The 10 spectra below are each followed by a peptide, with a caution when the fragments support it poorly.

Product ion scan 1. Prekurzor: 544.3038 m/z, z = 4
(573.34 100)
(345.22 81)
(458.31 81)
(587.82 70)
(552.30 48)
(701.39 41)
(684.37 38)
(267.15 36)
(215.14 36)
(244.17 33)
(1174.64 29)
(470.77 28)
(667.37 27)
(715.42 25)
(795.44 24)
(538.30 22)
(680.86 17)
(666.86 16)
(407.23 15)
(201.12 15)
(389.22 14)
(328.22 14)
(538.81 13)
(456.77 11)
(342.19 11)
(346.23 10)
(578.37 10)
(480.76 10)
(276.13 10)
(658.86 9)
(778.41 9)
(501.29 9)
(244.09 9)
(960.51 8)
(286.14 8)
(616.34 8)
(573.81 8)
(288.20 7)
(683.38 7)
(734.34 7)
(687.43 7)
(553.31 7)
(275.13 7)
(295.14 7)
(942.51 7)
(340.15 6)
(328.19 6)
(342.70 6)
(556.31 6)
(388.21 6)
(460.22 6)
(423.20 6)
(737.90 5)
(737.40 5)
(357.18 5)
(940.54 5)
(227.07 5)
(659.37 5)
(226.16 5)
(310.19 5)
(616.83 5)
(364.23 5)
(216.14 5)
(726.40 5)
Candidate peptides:
* TLLIHHPQYAWLQDLGLR [0.99]
Monoisotopic mass: 2173.1796 Da
Matched intensity: 67%
Bond coverage: 14 of 17
Source protein: Alpha-aminoadipic semialdehyde dehydrogenase (Aldh7a1, Q64057)
Position in protein: 31-48
Peak annotations: b2 215.14 | internal QD 244.09 | internal DLG 286.14 | y2 288.20 | b3 328.22 | y6-H2O(2+) 342.19 | y3 345.22 | internal IHH 388.21 | y4 458.31 | internal PQYA 460.22 | b8(2+) 470.77 | internal LIHH 501.29 | b9(2+) 552.30 | y5-NH3 556.31 | y5 573.34 | b5 578.37 | b10(2+) 587.82 | y15(3+) 616.34 | b17(3+) 667.37 | b11(2+) 680.86 | y6-H2O 683.38 | y6-NH3 684.37 | a6 687.43 | y6 701.39 | b6 715.42 | b12(2+) 737.40 | b12(2+) iso1 737.90 | b8 940.54 | b10 1174.64

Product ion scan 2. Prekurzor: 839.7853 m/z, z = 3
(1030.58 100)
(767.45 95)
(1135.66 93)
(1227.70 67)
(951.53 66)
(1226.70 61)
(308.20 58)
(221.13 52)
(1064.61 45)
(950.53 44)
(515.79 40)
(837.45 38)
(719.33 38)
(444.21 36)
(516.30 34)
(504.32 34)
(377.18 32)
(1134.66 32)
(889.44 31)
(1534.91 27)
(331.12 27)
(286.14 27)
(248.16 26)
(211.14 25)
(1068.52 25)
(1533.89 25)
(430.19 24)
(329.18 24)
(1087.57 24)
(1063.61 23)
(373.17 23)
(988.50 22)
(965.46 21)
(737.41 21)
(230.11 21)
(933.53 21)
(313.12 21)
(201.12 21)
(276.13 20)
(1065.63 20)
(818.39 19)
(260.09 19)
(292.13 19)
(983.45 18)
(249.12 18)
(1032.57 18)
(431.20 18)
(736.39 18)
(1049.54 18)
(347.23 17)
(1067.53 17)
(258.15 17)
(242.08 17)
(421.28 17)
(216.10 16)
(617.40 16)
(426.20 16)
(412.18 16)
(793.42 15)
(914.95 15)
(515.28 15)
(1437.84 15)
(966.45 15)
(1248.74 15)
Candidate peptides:
* TFQYQDSLPPLPVPSLEESLKK with an M+1 precursor [0.85]
Monoisotopic mass: 2515.3210 Da
Matched intensity: 33%
Bond coverage: 6 of 21
Source protein: Peroxisomal carnitine O-octanoyltransferase (Crot, P11466)
Position in protein: 13-34
Peak annotations: a2 221.13 | b2 249.12 | b3 377.18 | internal LPPL 421.28 | internal QDSL 444.21 | internal PPLPV 504.32 | y9(2+) 515.79 | y14(2+) 767.45 | y8 933.53 | b8 983.45 | y9 1030.58 | y11 1226.70 | y11 iso1 1227.70 | y14 1533.89

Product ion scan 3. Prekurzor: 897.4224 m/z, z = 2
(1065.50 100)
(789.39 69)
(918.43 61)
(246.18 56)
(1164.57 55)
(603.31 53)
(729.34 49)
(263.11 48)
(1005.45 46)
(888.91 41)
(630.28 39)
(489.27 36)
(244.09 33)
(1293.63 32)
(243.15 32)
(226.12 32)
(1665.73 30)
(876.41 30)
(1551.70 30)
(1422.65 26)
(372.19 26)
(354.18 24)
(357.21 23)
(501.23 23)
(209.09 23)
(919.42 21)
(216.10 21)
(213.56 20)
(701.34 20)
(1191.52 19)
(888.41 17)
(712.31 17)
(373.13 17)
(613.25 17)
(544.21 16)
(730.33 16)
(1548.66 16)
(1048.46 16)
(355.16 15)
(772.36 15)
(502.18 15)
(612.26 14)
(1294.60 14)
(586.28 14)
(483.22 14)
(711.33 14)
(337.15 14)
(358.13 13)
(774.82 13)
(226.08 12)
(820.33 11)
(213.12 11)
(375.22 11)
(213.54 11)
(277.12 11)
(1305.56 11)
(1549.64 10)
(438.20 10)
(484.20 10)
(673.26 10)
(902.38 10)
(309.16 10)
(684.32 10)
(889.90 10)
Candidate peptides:
* KNEEEVFEWNNEVK [0.99]
Monoisotopic mass: 1792.8268 Da
Matched intensity: 74%
Bond coverage: 12 of 13
Source protein: Alpha-aminoadipic semialdehyde dehydrogenase (Aldh7a1, Q64057)
Position in protein: 439-452
Peak annotations: b2-NH3 226.12 | b2 243.15 | y2 246.18 | internal FE 277.12 | b3-H2O 354.18 | b3-NH3 355.16 | y3-H2O 357.21 | b3 372.19 | y3 375.22 | b4-H2O 483.22 | b4-NH3 484.20 | y4 489.27 | b4 501.23 | internal NEEE 502.18 | y5-NH3 586.28 | y5 603.31 | b5-H2O 612.26 | b5-NH3 613.25 | b5 630.28 | b6-H2O 711.33 | b6-NH3 712.31 | b6 729.34 | y6-NH3 772.36 | y6 789.39 | b7 876.41 | precursor-H2O(2+) 888.41 | precursor-NH3(2+) 888.91 | y7 918.43 | b8 1005.45 | y8-NH3 1048.46 | y8 1065.50 | y9 1164.57 | b9 1191.52 | y10 1293.63 | b10 1305.56 | y11 1422.65 | b12 1548.66 | y12 1551.70 | y13 1665.73

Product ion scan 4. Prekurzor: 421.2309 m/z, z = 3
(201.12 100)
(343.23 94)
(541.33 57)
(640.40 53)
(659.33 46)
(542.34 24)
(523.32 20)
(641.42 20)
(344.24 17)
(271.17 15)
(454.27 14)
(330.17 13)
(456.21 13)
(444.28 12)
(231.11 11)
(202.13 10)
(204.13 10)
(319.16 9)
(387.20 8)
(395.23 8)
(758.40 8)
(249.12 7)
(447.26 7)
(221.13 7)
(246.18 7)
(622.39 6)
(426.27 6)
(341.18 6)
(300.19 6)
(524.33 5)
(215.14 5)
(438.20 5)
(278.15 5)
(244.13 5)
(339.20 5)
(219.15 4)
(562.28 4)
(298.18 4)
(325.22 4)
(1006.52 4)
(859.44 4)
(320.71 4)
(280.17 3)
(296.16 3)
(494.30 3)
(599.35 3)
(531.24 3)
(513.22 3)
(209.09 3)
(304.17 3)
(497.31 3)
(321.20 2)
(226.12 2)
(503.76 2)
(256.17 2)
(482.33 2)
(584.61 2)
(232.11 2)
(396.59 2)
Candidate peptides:
* VGVFTVPDKDGK [0.90]
Monoisotopic mass: 1260.6714 Da
Matched intensity: 15%
Bond coverage: 8 of 11
Peak annotations: y2 204.13 | b3 256.17 | y3 319.16 | y6(2+) 330.17 | y4 447.26 | y9(2+) 503.76 | y5 562.28 | y6 659.33 | y7 758.40 | y8 859.44 | y9 1006.52

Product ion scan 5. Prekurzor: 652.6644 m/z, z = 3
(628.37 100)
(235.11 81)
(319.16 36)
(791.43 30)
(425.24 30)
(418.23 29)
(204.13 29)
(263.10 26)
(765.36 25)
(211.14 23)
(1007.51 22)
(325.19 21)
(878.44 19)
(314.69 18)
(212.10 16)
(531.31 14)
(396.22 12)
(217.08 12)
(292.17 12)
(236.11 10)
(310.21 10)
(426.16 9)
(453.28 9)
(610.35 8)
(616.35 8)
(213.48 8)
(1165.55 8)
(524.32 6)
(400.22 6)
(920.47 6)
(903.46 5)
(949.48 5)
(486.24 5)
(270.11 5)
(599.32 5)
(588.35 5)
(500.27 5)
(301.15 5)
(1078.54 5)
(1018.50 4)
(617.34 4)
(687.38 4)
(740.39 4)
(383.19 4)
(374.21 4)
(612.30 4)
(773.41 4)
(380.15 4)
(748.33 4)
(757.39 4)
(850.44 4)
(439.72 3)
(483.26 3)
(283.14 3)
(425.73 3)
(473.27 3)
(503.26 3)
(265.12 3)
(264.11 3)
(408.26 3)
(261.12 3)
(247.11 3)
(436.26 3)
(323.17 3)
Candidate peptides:
* DFYKPNLASEYPLVDGK [0.99]
Monoisotopic mass: 1954.9676 Da
Matched intensity: 73%
Bond coverage: 11 of 16
Source protein: Hydroxymethylglutaryl-CoA synthase, mitochondrial (Hmgcs2, P22791)
Position in protein: 240-256
Peak annotations: internal SE 217.08 | a2 235.11 | b2 263.10 | y3-H2O 301.15 | internal PLV 310.21 | y6(2+) 314.69 | y3 319.16 | internal YPL 374.21 | y7(2+) 396.22 | y4-H2O 400.22 | y4 418.23 | internal PLVD 425.24 | b3 426.16 | b7(2+) 439.72 | internal KPNL 453.28 | internal YKPN 503.26 | y5 531.31 | y6-H2O 610.35 | internal PNLASE 612.30 | y6 628.37 | b6-NH3 748.33 | y14-NH3(2+) 757.39 | b6 765.36 | y7-H2O 773.41 | y7 791.43 | a7 850.44 | b7 878.44 | y8-NH3 903.46 | y8 920.47 | b8 949.48 | y9 1007.51 | b9-H2O 1018.50 | y10 1078.54 | b10 1165.55

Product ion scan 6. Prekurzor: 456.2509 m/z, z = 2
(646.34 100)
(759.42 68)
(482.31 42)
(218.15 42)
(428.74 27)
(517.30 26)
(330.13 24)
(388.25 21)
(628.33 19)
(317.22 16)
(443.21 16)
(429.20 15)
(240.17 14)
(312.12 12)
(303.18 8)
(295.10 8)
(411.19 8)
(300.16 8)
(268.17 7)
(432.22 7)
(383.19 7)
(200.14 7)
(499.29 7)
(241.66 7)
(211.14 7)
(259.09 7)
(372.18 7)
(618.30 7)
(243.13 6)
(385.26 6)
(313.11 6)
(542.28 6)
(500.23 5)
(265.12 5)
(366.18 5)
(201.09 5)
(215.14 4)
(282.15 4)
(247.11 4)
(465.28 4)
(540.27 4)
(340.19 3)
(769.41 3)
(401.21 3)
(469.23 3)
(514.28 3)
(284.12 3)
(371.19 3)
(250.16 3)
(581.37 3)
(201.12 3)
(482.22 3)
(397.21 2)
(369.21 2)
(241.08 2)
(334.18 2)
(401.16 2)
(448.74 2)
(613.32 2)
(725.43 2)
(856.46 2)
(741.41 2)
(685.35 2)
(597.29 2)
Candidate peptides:
* EGGSVPPIR [0.65]
Peak annotations: y4(2+) 241.66 | b4-H2O 313.11 | y3 385.26 | y4-NH3 465.28 | y4 482.31 | y5 581.37 | y7 725.43

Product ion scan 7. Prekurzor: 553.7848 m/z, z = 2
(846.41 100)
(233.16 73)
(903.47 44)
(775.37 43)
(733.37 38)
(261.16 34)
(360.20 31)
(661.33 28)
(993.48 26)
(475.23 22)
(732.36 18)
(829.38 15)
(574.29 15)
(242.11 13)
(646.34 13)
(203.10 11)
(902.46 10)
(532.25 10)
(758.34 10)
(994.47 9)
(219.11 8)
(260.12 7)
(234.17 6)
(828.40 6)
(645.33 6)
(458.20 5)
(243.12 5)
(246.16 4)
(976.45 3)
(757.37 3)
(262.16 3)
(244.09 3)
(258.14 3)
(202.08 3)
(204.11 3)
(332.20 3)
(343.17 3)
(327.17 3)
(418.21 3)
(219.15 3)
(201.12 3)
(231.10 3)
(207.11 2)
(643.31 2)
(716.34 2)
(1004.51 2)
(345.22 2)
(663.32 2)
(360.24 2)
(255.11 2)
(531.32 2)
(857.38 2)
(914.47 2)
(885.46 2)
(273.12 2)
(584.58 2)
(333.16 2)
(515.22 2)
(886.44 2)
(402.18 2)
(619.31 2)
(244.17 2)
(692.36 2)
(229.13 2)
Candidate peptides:
* IFANSVDNAR [0.99]
Monoisotopic mass: 1105.5516 Da
Matched intensity: 52%
Bond coverage: 8 of 9
Source protein: Keratin, type I cytoskeletal 18 (Krt18, Q5BJY9)
Position in protein: 133-142
Peak annotations: y2-NH3 229.13 | y2 246.16 | internal ANS-H2O 255.11 | b2 261.16 | internal ANS 273.12 | b3 332.20 | internal FAN 333.16 | y3-NH3 343.17 | y3 360.20 | y4-NH3 458.20 | y4 475.23 | y5 574.29 | y6-H2O 643.31 | y6 661.33 | y7-H2O 757.37 | y7-NH3 758.34 | y7 775.37 | y8-H2O 828.40 | y8-NH3 829.38 | y8 846.41 | y9-NH3 976.45 | y9 993.48

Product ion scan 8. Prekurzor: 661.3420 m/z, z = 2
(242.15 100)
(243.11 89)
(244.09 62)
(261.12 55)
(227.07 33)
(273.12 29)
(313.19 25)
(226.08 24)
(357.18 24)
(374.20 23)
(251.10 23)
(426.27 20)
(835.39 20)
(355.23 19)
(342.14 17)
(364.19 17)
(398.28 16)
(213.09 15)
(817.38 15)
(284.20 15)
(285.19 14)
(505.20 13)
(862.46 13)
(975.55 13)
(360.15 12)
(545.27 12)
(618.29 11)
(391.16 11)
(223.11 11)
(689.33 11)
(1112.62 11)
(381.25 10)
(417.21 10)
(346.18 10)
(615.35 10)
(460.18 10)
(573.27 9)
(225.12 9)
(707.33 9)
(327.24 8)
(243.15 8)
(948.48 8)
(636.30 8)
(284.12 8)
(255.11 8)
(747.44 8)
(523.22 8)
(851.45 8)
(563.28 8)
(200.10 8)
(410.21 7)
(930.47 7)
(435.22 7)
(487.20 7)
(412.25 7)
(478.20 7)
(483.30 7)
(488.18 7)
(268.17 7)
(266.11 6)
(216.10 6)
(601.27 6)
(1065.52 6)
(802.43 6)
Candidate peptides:
* SGQSYLAAGLLQN [0.99]
Monoisotopic mass: 1320.6674 Da
Matched intensity: 58%
Bond coverage: 8 of 12
Source protein: Peroxisomal trans-2-enoyl-CoA reductase (Pecr, Q9WVK3)
Position in protein: 6-18
Peak annotations: internal AGL 242.15 | y2-H2O 243.11 | y2-NH3 244.09 | b3-H2O 255.11 | y2 261.12 | b3 273.12 | internal GLL 284.20 | internal LAAG 313.19 | b4-H2O 342.14 | y3-NH3 357.18 | b4 360.15 | internal SYL 364.19 | y3 374.20 | b5-H2O 505.20 | b5 523.22 | y6 615.35 | b6-H2O 618.29 | b6 636.30 | b7-H2O 689.33 | b7 707.33 | b9-H2O 817.38 | b9 835.39 | b10-H2O 930.47 | b10 948.48

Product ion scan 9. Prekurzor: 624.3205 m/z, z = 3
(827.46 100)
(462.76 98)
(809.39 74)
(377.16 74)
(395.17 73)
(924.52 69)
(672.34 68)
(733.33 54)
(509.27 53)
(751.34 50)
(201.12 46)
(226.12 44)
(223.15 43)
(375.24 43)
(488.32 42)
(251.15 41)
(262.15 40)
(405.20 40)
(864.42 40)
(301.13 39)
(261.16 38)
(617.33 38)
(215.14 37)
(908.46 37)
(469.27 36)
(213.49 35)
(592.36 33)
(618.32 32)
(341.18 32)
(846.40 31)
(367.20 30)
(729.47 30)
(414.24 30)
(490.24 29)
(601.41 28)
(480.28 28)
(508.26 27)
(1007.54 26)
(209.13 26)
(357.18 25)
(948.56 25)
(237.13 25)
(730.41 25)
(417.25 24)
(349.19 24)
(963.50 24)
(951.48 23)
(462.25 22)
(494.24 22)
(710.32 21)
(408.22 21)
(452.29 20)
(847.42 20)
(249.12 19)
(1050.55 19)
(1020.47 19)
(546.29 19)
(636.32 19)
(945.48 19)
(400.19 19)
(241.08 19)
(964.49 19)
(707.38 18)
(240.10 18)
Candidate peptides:
* EQHIQDIVVHYTFNK [0.99]
Monoisotopic mass: 1869.9373 Da
Matched intensity: 40%
Bond coverage: 11 of 14
Source protein: Dolichyl-diphosphooligosaccharide--protein glycosyltransferase subunit 1 (Rpn1, P07153)
Position in protein: 416-430
Peak annotations: b2-H2O 240.10 | b2-NH3 241.08 | y2 261.16 | internal IQD 357.18 | b3-H2O 377.16 | b3 395.17 | y6(2+) 405.20 | y3 408.22 | b4-H2O 490.24 | internal HIQD 494.24 | b4 508.26 | y4 509.27 | y10(2+) 618.32 | b5 636.32 | y5 672.34 | b6-H2O 733.33 | b6 751.34 | y6 809.39 | b7-H2O 846.40 | b7 864.42 | y7 908.46 | b8-H2O 945.48 | b8 963.50 | y8 1007.54

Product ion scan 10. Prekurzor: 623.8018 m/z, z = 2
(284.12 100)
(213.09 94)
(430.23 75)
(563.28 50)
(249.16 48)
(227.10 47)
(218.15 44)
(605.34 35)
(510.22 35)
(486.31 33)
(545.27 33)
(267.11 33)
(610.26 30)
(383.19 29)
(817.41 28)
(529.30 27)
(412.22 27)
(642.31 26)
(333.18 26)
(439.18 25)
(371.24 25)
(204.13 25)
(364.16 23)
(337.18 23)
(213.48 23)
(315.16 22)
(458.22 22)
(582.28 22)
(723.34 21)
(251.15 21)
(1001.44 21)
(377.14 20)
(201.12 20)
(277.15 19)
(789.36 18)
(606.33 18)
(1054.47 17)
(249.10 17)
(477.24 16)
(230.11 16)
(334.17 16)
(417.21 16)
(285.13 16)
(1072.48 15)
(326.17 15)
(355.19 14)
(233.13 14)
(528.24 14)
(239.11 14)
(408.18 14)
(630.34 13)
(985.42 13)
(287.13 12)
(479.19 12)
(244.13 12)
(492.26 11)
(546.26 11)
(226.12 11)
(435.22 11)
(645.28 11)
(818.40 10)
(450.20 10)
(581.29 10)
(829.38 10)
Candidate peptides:
* YLGTQPEPDAVG [0.99]
Monoisotopic mass: 1245.5877 Da
Matched intensity: 21%
Bond coverage: 7 of 11
Source protein: Thiosulfate sulfurtransferase (Tst, P24329)
Position in protein: 188-199
Peak annotations: a2 249.16 | b2 277.15 | b3 334.17 | b4-H2O 417.21 | b4 435.22 | y5 458.22 | b5-H2O 545.27 | b5-NH3 546.26 | b5 563.28 | b6-H2O 642.31 | b7 789.36 | b9 1001.44 | b10-H2O 1054.47 | b10 1072.48

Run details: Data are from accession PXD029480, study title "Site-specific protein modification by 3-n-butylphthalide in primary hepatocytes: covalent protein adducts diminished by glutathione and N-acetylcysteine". Organism: Rattus norvegicus. The study compares the hepatotoxicity of 3-n-butylphthalide and its major metabolites in primary human and rat hepatocytes, and maps covalent protein adducts formed by the reactive metabolite 3-OH-NBP. It also tests whether glutathione or N-acetylcysteine reduces these adducts. The single deposited run appears to be a control sample from rat hepatocytes. Peptides were produced with trypsin as the protease. MS/MS acquired on Q Exactive HF-X.